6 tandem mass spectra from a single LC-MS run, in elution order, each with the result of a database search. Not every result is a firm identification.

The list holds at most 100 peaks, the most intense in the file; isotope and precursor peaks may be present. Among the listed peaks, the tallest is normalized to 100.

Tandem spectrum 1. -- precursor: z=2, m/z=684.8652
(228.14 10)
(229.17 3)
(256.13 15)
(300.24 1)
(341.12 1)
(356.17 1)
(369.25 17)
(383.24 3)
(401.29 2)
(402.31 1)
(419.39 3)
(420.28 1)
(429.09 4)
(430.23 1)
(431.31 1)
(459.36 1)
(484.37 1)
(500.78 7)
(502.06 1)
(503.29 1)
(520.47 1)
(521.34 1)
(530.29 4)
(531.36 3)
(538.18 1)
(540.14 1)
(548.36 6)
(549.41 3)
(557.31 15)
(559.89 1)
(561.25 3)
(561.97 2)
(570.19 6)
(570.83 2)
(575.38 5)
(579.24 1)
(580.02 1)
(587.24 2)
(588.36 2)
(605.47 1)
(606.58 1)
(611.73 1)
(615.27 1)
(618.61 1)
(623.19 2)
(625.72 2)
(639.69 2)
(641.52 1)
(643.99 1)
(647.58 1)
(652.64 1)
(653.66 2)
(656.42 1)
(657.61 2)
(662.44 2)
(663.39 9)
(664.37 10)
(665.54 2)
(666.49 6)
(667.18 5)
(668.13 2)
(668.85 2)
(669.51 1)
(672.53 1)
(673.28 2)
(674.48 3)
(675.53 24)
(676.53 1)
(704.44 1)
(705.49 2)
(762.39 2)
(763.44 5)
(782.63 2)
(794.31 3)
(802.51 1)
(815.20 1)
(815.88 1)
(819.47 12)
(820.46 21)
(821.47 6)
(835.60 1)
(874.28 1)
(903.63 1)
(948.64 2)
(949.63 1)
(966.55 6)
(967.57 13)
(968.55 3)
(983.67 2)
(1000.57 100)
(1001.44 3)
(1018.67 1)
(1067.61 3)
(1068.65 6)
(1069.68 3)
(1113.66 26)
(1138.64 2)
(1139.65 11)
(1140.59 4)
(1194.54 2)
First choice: [+57.0215]-VVIPNDVSNQAR
How sure: high
Alternatives: none found
Explained intensity: 44%; Backbone bonds with an ion: 4 of 11; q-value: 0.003; Taxon: Staphylococcus aureus
Fragment annotation:
y9	1000.57
y10	1113.66
b3	369.25
y5-H2O or y10++	557.31
b2	256.13
a9	967.57
y2-H2O or a2	228.14
y9++	500.78
y5	575.38
y9 iso1	1001.44
y6	674.48

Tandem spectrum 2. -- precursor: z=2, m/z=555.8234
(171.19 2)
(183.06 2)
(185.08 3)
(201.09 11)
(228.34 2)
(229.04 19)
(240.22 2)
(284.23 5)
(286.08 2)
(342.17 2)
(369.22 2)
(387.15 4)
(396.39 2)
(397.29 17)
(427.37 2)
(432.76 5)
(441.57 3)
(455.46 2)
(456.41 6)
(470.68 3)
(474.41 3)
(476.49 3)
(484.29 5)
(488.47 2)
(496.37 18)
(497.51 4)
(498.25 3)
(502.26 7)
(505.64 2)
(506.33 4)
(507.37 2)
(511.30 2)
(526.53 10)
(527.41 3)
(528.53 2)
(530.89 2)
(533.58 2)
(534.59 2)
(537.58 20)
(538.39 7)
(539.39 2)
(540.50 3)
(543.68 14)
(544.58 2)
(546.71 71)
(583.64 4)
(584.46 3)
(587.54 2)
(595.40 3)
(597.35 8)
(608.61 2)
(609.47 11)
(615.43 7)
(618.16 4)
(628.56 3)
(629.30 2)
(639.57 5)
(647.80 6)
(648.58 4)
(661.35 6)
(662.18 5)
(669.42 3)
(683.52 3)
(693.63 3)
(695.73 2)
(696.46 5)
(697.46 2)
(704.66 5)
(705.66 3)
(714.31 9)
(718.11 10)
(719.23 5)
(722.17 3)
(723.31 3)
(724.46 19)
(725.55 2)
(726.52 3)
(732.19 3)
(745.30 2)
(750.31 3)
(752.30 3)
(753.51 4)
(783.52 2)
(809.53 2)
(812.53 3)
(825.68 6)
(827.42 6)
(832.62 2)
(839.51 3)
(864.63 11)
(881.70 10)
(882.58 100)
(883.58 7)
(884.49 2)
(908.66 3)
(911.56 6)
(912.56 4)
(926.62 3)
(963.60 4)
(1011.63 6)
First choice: VEGTDLVIVR[+10.0083]
How sure: very high
Alternatives: none found
Explained intensity: 56%; Backbone bonds with an ion: 8 of 9; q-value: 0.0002; Taxon: Staphylococcus aureus
Fragment annotation:
y8	882.58
parent-H2O++	546.71
y6	724.46
b2	229.04
y4	496.37
y3	397.29
y5	609.47
y8-H2O	864.63
a2	201.09
b7	714.31
b6-H2O	597.35
y8 iso1	883.58
b5	502.26
b8	827.42
y9	1011.63
y2	284.23
b7-H2O	696.46
b5-H2O	484.29
b4	387.15
y4 iso1	497.51
y1	185.08
b9	926.62
b8-H2O	809.53
y6 iso1	725.55
b7-H2O iso1	697.46
b4-H2O	369.22

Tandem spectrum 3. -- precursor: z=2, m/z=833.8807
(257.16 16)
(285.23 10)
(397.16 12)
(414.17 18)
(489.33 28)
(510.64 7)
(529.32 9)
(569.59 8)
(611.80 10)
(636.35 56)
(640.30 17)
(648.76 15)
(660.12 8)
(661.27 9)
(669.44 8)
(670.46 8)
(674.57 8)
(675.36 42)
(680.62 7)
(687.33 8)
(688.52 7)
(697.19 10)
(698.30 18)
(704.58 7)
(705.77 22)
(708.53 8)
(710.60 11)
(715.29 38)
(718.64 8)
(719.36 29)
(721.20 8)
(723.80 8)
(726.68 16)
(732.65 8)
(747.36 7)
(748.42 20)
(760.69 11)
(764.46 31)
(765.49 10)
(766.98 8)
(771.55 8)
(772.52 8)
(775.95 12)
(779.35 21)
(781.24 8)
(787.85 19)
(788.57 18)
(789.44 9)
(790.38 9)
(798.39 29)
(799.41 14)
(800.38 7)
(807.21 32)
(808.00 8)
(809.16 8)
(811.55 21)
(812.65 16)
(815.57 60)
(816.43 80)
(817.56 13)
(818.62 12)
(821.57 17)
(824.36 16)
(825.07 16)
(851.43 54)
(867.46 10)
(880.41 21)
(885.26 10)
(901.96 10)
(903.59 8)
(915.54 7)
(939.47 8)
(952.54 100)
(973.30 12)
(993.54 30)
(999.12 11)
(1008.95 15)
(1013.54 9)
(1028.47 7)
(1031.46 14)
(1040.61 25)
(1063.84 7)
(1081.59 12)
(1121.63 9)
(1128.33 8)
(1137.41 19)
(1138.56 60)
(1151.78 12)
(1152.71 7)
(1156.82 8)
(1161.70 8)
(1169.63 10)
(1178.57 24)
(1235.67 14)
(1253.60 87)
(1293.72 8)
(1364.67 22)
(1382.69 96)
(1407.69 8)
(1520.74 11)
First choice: [+57.0215]-NLEDGETSQFDNLK
How sure: moderate
Alternatives: none found
Fragment annotation:
y8	952.54
y12	1382.69
y11	1253.60
b7	816.43
y10	1138.56
y5	636.35
y7	851.43
b6	715.29
y6	764.46
b7-H2O	798.39
y4	489.33
b10	1178.57
y12-H2O	1364.67
y13++	748.42
b3	414.17
b6-NH3	698.30
parent-H2O++	825.07
a2	257.16
b9	1031.46
b7 iso1	817.56
b3-NH3	397.16
y9	1081.59
b13	1520.74
b2	285.23
y6 iso1	765.49
b9-H2O	1013.54
b4	529.32
b12	1407.69
a6	687.33
b11	1293.72
y6-NH3	747.36

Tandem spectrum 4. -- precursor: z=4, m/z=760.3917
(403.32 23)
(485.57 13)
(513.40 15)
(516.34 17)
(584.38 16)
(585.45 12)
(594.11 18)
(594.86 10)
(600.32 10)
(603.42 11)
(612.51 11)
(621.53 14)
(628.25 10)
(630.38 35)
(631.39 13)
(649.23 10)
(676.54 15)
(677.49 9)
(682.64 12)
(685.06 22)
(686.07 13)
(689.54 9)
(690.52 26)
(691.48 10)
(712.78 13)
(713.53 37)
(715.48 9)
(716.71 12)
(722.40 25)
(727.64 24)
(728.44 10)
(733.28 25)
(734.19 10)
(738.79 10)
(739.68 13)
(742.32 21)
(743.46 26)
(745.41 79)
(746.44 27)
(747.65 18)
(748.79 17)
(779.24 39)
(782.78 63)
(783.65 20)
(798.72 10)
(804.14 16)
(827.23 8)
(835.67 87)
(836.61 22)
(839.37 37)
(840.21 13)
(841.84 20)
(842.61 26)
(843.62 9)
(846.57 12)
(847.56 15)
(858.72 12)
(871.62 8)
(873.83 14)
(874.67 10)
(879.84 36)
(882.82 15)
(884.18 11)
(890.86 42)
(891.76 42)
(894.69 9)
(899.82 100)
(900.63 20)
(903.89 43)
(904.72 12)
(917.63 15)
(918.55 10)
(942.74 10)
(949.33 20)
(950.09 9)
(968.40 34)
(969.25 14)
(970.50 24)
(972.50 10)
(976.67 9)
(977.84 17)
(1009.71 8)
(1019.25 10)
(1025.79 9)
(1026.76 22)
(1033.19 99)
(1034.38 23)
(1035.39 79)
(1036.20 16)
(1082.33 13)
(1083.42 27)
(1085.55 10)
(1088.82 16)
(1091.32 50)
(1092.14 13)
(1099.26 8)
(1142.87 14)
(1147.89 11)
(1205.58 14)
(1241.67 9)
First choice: VDKGLAEEQN[+0.9840]GVQLMKPIDNLDNLLDR
How sure: high
Alternatives: none found
Explained intensity: 35%; Backbone bonds with an ion: 17 of 26; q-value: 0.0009; Taxon: Staphylococcus aureus
Fragment annotation:
y15++ or y24+++	899.82
y14++	835.67
y18++	1035.39
y6	745.41
b20++	1091.32
y13++	779.24
b7 or y12++	713.53
y5	630.38
y6 iso1	746.44
b9	970.50
y3	403.32
y16++	949.33
y4	516.34
y17++	977.84
b6	584.38
b5	513.40
y5 iso1	631.39
b21++	1147.89
b10	1085.55
y8	972.50
b12	1241.67
b18++	976.67
y19++	1099.26
b16++	871.62

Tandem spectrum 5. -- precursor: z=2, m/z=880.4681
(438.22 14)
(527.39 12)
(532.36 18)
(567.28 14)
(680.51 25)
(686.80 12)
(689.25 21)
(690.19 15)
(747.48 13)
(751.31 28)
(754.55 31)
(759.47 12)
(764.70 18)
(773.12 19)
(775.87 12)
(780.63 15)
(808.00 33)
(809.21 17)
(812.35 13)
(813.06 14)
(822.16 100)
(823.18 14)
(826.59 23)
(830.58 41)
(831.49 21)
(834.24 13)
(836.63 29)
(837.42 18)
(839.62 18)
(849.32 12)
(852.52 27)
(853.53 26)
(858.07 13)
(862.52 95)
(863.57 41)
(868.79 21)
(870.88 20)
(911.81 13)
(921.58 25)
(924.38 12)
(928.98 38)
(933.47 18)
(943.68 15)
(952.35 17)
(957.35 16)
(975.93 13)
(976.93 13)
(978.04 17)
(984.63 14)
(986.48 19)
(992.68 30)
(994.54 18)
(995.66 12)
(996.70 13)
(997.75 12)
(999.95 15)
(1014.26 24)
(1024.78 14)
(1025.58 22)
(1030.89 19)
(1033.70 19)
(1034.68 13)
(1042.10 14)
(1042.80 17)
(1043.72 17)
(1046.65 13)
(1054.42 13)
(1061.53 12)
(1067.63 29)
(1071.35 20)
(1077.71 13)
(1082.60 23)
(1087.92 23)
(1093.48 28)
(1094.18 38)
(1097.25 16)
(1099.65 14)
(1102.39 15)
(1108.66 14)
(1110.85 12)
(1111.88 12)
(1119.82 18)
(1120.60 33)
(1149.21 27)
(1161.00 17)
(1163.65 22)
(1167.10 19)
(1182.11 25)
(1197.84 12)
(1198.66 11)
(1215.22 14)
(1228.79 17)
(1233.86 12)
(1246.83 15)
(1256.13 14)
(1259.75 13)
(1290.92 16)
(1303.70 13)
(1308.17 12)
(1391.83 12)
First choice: NAIN[+0.9840]LLQAFLEGDKNV
How sure: low
Alternatives: N[+0.9840]AINLLQAFLEGDKNV [low]
Localization is not certain.
Taxon: Staphylococcus aureus
Fragment annotation for the leading candidate:
b15++	822.16
y10	1120.60
y9	992.68
y8	921.58
b9	986.48
y5	532.36
b8	839.62
b11	1228.79
b10	1099.65
y11	1233.86
b5	527.39

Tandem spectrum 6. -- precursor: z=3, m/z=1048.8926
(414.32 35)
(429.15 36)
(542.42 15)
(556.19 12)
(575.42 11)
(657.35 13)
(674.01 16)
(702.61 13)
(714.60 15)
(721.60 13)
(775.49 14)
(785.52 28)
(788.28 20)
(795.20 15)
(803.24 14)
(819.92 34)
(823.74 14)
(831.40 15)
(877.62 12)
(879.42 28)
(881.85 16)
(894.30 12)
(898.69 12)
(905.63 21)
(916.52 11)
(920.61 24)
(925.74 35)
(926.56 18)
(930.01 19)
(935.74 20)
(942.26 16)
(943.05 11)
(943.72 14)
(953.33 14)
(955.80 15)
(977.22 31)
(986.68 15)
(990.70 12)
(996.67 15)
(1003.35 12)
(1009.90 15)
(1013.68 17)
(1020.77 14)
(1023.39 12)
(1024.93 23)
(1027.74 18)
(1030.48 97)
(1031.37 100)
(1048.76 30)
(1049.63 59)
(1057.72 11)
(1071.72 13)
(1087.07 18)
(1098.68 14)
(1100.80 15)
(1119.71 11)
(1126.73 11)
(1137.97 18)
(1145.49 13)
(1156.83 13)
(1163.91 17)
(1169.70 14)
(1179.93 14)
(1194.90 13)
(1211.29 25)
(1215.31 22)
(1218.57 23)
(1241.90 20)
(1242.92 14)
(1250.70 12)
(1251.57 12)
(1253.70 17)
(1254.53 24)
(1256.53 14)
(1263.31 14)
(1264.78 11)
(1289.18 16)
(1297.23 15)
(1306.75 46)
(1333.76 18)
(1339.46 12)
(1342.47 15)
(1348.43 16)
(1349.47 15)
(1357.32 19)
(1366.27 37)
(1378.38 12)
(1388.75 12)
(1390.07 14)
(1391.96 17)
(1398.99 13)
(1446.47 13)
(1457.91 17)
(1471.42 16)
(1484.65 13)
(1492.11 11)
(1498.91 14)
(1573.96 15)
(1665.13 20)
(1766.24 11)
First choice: ANYLASPQLVVAYALAGTVDIDLQNEPIGK as its M+1 isotope
How sure: low
Alternatives: ANYLASPQ[+0.9840]LVVAYALAGTVDIDLQNEPIGK [very low]
A deamidated peptide is hard to tell from a heavier isotope of the unmodified one.
Fragment annotation for the leading candidate:
y4	414.32
y7 or y15++	785.52
b15++	788.28
y11	1241.90
y9	1013.68
b20++	1009.90
y14	1498.91
y11 iso1	1242.92
b16++	823.74
b11	1156.83
y13++	721.60
y6	657.35
y17++	877.62
y8	898.69
b10	1057.72
y10	1126.73

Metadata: The sample was taken from Staphylococcus aureus subsp. aureus str. Newman. Digestion of the proteins employed trypsin. Fragmentation was carried out by CID. Fragments were measured at unit resolution, so match them within 0.5 m/z.